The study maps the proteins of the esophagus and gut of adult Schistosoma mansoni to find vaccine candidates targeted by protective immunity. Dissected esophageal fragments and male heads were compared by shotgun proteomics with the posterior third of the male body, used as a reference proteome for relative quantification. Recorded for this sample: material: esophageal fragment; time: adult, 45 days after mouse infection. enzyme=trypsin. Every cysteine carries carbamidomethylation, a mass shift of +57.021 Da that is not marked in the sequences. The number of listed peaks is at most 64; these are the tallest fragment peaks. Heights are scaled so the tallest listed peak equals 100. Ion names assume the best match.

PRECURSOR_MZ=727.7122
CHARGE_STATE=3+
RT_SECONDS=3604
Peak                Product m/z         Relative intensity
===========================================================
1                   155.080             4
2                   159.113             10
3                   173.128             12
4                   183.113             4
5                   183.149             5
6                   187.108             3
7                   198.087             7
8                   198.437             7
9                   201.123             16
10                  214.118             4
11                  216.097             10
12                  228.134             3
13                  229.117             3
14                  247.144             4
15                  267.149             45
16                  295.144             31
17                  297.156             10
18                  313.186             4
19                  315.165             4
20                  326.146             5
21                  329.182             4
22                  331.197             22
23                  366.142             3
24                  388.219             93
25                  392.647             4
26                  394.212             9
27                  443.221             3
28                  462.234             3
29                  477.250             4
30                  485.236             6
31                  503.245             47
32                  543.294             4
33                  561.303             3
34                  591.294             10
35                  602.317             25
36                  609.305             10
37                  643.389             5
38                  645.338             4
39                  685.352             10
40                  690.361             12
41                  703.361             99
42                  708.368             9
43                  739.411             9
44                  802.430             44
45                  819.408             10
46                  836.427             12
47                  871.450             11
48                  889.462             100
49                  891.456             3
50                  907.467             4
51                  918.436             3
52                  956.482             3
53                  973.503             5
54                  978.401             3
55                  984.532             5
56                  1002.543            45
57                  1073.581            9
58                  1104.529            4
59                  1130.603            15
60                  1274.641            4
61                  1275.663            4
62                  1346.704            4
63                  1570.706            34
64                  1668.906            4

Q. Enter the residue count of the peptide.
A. 22 residues long.

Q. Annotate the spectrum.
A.
889.462	y9
703.361	y7
388.219	y4
503.245	y5
267.149	a2
1002.543	y10
802.430	y8
295.144	b2
602.317	y6
331.197	y3
201.123	TV internal
1130.603	y12
173.128	TV-CO internal
836.427	b7
690.361	b6-H2O
871.450	y9-H2O
216.097	NT internal
609.305	b5
685.352	y7-H2O
591.294	b5-H2O
819.408	b7-NH3
159.113	SV-CO internal
297.156	VNT-H2O internal
708.368	b6
1073.581	y11
394.212	b3
198.087	NT-H2O internal
485.236	y5-H2O
984.532	y10-H2O
313.186	y3-H2O
155.080	GP internal
183.113	TV-H2O internal
907.467	b8
315.165	VNT internal
247.144	FV internal
214.118	VN internal
329.182	TVQ internal
228.134	VQ internal
443.221	NTVQ internal
462.234	FVNT internal
187.108	SV internal

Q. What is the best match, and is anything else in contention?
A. {"FFVNTVQAGSGALSVTVDGPSK": "99%"}

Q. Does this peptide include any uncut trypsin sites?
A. It has none.

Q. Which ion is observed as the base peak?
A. Peak m/z 889.462 -> y9: the last 9 residues (SVTVDGPSK), charge 1+.

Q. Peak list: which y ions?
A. y3, y4, y5, y6, y7, y8, y9, y10, y11 and y12.